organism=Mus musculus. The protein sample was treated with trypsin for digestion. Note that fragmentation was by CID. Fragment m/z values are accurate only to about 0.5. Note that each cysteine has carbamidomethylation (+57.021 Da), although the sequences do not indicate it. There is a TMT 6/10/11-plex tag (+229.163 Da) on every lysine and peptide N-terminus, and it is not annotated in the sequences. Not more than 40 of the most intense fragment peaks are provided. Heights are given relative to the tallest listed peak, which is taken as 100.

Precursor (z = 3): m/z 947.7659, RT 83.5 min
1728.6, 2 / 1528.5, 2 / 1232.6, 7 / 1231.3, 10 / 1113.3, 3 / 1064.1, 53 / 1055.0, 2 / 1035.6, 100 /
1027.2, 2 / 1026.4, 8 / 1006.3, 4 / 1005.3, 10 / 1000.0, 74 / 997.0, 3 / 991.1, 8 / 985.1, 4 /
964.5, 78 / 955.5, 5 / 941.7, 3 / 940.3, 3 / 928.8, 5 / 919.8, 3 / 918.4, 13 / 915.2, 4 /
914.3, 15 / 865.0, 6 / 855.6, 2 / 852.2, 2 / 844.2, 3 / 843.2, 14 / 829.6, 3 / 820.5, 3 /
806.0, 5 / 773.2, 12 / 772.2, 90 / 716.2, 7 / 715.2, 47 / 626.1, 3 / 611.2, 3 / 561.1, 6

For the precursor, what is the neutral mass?
The neutral mass is 2840.276 Da, from (m/z − 1.00728) × 3.

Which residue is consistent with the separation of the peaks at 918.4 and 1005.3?
The gap comes to 86.9. The residue that fits is serine (S), residue mass 87.0.

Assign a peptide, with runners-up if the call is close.
FSFCFSPEPEAEAQAAAGPGPCER, near certain

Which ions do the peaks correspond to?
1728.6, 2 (b_13) / 1528.5, 2 (b_11) / 1232.6, 7 (?) / 1231.3, 10 (b_8) / 1113.3, 3 (y_11) / 1064.1, 53 (b_18 2+) / 1055.0, 2 (b_18-H2O 2+) / 1035.6, 100 (b_17 2+) /
1027.2, 2 (?) / 1026.4, 8 (b_17-H2O 2+) / 1006.3, 4 (b_6 isotope) / 1005.3, 10 (b_6) / 1000.0, 74 (b_16 2+) / 997.0, 3 (?) / 991.1, 8 (?) / 985.1, 4 (?) /
964.5, 78 (b_15 2+) / 955.5, 5 (b_15-H2O 2+) / 941.7, 3 (precursor-H2O 3+) / 940.3, 3 (?) / 928.8, 5 (b_14 2+) / 919.8, 3 (b_14-H2O 2+) / 918.4, 13 (b_5) / 915.2, 4 (y_9 isotope) /
914.3, 15 (y_9) / 865.0, 6 (b_13 2+) / 855.6, 2 (?) / 852.2, 2 (?) / 844.2, 3 (y_8 isotope) / 843.2, 14 (y_8) / 829.6, 3 (?) / 820.5, 3 (b_12-H2O 2+) /
806.0, 5 (y_16 2+) / 773.2, 12 (y_7 isotope) / 772.2, 90 (y_7) / 716.2, 7 (y_6 isotope) / 715.2, 47 (y_6) / 626.1, 3 (?) / 611.2, 3 (b_3) / 561.1, 6 (y_4)

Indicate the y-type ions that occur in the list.
y4, y6, y7, y8, y9, y11 and y16.

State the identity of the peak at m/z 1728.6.
m/z 1728.6: b_13, the first 13 residues (FSFCFSPEPEAEA), charge 1+.

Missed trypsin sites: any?
No missed sites.

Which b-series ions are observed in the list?
b3, b5, b6, b8, b11, b13, b14, b15, b16, b17 and b18.